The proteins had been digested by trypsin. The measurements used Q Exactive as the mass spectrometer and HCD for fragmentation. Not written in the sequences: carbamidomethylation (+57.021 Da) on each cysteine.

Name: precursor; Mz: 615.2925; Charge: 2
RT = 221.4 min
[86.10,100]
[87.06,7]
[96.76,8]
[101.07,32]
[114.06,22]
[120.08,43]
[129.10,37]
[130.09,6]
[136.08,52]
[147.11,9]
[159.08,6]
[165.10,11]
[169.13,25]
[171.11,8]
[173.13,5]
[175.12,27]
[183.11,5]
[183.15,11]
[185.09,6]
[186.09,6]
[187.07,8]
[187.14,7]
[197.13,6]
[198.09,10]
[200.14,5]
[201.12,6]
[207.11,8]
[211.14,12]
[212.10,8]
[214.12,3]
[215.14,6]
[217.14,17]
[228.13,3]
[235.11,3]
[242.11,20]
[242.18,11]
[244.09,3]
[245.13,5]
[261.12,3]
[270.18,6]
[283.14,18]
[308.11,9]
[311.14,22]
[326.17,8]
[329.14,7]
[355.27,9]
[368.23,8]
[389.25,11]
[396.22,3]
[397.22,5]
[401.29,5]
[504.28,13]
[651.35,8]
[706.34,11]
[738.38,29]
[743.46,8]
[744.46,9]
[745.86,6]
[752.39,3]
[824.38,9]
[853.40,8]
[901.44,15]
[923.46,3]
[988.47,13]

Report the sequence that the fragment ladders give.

Charge 2+ and m/z 615.2925 put the neutral mass of the precursor at 1228.570 Da.

In the y series, reading runs from the C-terminus and begins at water plus a proton (19.018):
y1 175.12: +156.10 = R
y3 389.25: +214.13 = possibly L/I + T (order not shown)
y4 504.28: +115.03 = D
y5 651.35: +147.07 = F
y6 738.38: +87.03 = S
y7 901.44: +163.06 = Y
y8 988.47: +87.03 = S
Step from the final y ion to the whole peptide (MH+): 241.11 = residues left unassigned

b series, read from the N-terminus, starting from a proton (1.007):
b1 114.06: +113.05 = A with the terminal +42.01
b2 242.11: +128.05 = Q
b3 329.14: +87.03 = S

Partial sequence: (+42.01)-AQSYSFD<gap 214.13>R.

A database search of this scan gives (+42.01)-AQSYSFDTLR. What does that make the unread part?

- TL: calculated 214.132, observed 214.13
Whole peptide: calculated 1228.572 Da, measured 1228.570.

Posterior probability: 99%
Interpreted peaks:
175.12: y1
389.25: y3
504.28: y4
651.35: y5
738.38: y6
901.44: y7
988.47: y8
114.06: b1
242.11: b2
329.14: b3
311.14: b3-H2O
214.12: a2
187.14: internal TL-CO
197.13: internal TL-H2O
207.11: internal SF-CO
215.14: internal TL
235.11: internal SF
86.10: Imm-L/I
101.07: Imm-Q
120.08: Imm-F
136.08: Imm-Y